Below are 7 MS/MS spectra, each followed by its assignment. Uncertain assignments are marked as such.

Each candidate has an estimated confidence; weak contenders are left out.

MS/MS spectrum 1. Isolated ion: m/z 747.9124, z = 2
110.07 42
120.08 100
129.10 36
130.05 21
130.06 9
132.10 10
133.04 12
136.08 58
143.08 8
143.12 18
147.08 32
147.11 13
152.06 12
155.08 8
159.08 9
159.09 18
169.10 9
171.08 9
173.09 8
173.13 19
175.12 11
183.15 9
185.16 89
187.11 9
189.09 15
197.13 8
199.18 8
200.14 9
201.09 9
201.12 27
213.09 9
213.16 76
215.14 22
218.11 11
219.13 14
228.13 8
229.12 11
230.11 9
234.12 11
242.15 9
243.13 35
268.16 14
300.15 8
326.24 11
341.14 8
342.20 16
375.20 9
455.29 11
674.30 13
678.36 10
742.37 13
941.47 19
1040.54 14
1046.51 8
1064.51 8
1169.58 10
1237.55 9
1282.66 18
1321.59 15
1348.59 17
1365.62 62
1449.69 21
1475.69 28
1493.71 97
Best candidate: LVLEVAQHLGESTV, probability 90%
Modified residues: none
Cleavages seen: 6 of 13
Order taken from the database: L1-V2, A6-Q7, H8-S12, T13-V14
Fragment annotation: 185.16 a2, 213.16 b2, 110.07 immonium H, 201.12 y2-H2O, 941.47 y9, 1282.66 y12, 342.20 int VLE, 219.13 y2, 1040.54 y10, 742.37 y7, 455.29 b4, 326.24 b3, 1169.58 y11

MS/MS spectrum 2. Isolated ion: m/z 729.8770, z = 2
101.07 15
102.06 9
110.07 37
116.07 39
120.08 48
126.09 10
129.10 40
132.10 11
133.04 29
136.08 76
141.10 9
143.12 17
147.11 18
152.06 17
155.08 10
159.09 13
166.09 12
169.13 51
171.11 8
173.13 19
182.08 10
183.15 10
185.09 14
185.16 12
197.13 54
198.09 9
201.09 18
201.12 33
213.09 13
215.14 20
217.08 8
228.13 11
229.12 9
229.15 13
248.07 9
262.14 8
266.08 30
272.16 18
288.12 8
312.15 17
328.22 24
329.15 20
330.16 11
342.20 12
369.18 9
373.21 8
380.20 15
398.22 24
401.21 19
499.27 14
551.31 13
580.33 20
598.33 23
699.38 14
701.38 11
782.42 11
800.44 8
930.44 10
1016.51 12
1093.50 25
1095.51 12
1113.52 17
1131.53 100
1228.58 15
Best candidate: IFHTVTTTDDPVI, probability 99%
Modified residues: none
Cleavages seen: 9 of 12
Order taken from the database: I1-H3, T8-D9
Fragment annotation: 1131.53 b10, 120.08 immonium F, 110.07 immonium H, 398.22 b3, 328.22 y3, 598.33 b5, 580.33 b5-H2O, 312.15 int DPV, 1113.52 b10-H2O, 1228.58 b11, 699.38 b6, 499.27 b4, 1016.51 b9, 782.42 b7-H2O, 132.10 y1, 800.44 b7

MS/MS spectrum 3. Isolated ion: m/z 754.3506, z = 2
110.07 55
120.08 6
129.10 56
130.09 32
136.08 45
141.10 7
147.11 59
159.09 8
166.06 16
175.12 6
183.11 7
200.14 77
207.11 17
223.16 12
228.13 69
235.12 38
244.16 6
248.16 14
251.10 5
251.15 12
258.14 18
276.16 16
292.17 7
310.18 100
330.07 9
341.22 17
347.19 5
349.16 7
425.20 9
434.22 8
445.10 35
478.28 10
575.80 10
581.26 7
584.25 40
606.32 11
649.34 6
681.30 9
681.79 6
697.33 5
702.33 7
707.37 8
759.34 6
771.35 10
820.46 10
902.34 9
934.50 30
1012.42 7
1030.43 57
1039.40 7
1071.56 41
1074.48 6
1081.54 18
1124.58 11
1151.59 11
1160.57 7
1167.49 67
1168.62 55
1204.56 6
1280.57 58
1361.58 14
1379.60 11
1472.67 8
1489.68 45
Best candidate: NIIHGSDSVESAEK + a sodium ion in place of a proton (+21.982 Da) (site open), probability 90%
Fragment annotation: 200.14 a2, 228.13 b2, 1167.49 y11, 147.11 y1, 1280.57 y12, 1030.43 y10, 129.10 y1-H2O, 110.07 immonium H, 584.25 y11²⁺, 130.09 y1-NH3, 258.14 y2-H2O, 341.22 b3, 276.16 y2, 1361.58 b13, 223.16 int IH-CO, 251.15 int IH, 478.28 b4, 681.30 b13²⁺, 434.22 y4, 581.26 b11²⁺, 1012.42 y10-H2O, 1074.48 b10, 759.34 b7, 697.33 y13²⁺, 347.19 y3

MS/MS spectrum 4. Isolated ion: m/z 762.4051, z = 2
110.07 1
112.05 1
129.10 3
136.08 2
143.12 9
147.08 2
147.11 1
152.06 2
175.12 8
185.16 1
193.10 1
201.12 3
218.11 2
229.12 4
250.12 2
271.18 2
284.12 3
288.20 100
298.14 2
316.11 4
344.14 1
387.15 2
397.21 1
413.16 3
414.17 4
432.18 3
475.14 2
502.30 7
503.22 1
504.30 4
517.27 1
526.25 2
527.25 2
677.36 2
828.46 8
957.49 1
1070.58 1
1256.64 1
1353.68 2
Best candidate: (+57.02)-LPGELEPVQAAQSK, probability 40%
Fragment annotation: 143.12 a1, 828.46 y8, 129.10 y1-H2O, 677.36 y13²⁺, 1353.68 y13, 1070.58 y10, 957.49 y9, 1256.64 y12, 147.11 y1

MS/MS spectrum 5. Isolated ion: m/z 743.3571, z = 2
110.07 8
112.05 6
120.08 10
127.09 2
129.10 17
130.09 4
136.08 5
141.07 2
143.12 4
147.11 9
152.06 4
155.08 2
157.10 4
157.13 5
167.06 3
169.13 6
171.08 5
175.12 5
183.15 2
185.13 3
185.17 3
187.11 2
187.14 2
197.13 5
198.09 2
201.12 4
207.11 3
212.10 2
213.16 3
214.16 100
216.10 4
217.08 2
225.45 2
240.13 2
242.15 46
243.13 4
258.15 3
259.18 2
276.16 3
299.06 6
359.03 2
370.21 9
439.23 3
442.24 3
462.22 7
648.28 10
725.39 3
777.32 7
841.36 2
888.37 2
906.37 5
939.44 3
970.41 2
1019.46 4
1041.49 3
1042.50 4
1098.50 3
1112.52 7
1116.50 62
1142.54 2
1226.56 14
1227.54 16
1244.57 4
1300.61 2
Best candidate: (+57.02)-ALQPLEEGEGEEK, probability 65%
Fragment annotation: 214.16 a2, 1116.50 y10, 242.15 b2, 129.10 y1-H2O, 1227.54 y11-NH3, 1226.56 y11-H2O, 648.28 y6, 370.21 b3, 147.11 y1, 462.22 y4, 777.32 y7, 906.37 y8, 243.13 int LE, 130.09 y1-NH3, 1244.57 y11, 1019.46 y9, 276.16 y2, 258.15 y2-H2O, 1098.50 y10-H2O, 888.37 y8-H2O

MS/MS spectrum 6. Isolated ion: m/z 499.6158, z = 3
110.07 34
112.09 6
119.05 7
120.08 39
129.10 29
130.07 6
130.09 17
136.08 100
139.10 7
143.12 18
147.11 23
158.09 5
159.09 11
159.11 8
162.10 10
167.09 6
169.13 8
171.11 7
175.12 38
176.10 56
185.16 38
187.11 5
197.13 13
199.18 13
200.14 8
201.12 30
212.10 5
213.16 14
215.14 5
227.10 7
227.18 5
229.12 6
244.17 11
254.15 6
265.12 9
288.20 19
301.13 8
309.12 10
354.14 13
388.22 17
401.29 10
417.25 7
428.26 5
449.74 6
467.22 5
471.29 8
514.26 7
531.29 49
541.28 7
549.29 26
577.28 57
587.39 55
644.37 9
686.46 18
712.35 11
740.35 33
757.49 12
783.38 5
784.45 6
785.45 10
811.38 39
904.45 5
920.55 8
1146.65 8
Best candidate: (+57.02)-RHPEYAVSVLLR, probability 60%; or RH(+57.02)PEYAVSVLLR, probability 15%
Fragment annotation (best match): 136.08 immonium Y, 577.28 b4, 176.10 b2²⁺, 587.39 y5, 811.38 b6, 175.12 y1, 185.16 int VL-CO, 110.07 immonium H, 740.35 b5, 549.29 a4, 288.20 y2, 686.46 y6, 143.12 int AV-CO, 213.16 int VL, 199.18 int LL-CO, 757.49 y7, 712.35 a5, 401.29 y3, 920.55 y8, 159.11 int VS-CO, 1146.65 y10, 227.10 int PE, 171.11 int AV, 112.09 immonium R-NH3, 167.09 b2-H2O²⁺, 187.11 int VS, 783.38 a6, 158.09 y1-NH3, 227.18 int LL

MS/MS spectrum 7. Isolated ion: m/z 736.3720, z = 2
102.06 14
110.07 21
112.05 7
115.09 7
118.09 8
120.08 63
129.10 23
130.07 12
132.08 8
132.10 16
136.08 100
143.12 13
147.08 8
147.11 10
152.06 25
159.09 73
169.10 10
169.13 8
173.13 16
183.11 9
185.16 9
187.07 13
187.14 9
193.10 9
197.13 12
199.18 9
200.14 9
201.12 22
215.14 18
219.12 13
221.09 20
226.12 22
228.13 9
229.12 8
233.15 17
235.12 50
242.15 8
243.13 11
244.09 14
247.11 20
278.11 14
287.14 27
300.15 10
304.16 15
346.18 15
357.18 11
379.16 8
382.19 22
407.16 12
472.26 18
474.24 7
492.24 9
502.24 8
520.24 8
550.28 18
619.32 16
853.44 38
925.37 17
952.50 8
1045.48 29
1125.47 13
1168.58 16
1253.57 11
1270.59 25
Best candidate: YGGELVPHFPAWV, probability 95%
Modified residues: none
Cleavages seen: 8 of 12
Order taken from the database: Y1-G2, V6-H8, P10-A11
Fragment annotation: 136.08 immonium Y, 159.09 immonium W, 120.08 immonium F, 382.19 int PHF, 110.07 immonium H, 221.09 b2, 550.28 int PHFPA, 472.26 y4, 619.32 y5, 1168.58 b11, 304.16 y2, 102.06 immonium E, 244.09 int GGE, 278.11 b3, 407.16 b4, 357.18 int GGEL, 300.15 int GEL, 193.10 a2, 492.24 a5, 520.24 b5, 379.16 a4, 952.50 y8, 118.09 y1

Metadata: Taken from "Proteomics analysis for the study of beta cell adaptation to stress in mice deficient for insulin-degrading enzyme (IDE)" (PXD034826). Derived from Mus musculus. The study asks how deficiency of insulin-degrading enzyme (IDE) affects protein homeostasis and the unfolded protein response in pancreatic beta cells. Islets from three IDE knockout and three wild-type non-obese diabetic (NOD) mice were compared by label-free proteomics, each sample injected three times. For digestion, trypsin was used. Instrument for these spectra: timsTOF. Peaks come from MaxQuant's processed lists, in which most multiply charged fragments are given as 1+.